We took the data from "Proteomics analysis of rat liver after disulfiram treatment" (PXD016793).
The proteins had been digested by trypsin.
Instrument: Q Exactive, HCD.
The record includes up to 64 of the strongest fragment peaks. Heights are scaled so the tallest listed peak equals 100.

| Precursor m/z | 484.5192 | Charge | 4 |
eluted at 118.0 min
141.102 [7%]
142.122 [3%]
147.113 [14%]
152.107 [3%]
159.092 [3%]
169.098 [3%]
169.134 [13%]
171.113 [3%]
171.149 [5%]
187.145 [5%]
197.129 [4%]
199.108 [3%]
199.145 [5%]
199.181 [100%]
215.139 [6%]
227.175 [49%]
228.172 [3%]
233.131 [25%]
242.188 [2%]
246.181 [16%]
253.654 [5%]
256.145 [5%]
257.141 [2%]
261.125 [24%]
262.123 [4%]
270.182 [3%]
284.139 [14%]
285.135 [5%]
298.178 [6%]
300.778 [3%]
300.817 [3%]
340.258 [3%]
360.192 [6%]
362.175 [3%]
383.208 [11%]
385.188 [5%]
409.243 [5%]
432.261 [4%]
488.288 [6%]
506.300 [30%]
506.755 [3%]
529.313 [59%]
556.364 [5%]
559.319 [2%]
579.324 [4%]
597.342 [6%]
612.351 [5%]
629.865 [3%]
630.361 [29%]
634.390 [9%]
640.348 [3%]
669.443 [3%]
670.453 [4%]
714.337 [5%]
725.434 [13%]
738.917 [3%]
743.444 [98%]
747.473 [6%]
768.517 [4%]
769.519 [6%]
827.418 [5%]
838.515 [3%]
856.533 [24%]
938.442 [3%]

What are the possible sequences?
M(ox)LTPAFHFNILKPYVK
Probability: 99%

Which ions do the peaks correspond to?
506.300 y4, 233.131 a2, 261.125 b2, 246.181 y2, 147.113 y1, 634.390 y5, 488.288 y4-18, 747.473 y6, 253.654 y4^2+, 409.243 y3, 197.129 b2-64, 362.175 b3, 738.917 y12^2+, 629.865 y10^2+, 228.172 y2-18